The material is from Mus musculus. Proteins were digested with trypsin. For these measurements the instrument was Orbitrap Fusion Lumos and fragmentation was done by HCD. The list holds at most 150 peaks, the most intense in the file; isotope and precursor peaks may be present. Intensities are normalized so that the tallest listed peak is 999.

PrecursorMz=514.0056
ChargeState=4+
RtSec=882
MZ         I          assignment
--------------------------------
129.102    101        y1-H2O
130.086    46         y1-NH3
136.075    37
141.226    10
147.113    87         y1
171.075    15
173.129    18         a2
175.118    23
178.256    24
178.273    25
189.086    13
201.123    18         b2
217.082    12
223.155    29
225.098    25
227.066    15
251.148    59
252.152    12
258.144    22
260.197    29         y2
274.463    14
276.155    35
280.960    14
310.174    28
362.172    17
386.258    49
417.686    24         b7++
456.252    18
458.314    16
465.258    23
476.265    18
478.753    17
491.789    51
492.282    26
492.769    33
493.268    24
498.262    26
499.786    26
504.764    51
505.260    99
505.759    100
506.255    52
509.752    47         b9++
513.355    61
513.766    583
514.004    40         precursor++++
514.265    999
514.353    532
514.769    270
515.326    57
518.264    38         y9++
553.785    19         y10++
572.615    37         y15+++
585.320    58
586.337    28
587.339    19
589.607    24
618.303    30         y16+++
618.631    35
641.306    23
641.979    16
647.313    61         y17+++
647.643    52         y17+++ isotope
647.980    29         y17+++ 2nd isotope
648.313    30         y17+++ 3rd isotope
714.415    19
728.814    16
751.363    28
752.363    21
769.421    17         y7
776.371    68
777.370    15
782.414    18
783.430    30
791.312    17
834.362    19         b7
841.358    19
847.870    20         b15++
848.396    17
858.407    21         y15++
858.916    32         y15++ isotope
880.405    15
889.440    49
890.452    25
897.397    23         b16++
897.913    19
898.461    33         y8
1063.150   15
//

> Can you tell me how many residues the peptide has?
It has 18 residues.

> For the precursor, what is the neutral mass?
Computed: 2051.993 Da. Method: (m/z − 1.00728) × 4.

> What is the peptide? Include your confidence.
#1 LSHHAC(cam)QIAHEHTDGVIK: 99%

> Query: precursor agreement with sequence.
The error is -1.3 ppm, given a calculated m/z of 514.0063.

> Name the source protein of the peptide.
Cytochrome P450 4A14 (Cyp4a14, O35728), residues 248 to 265.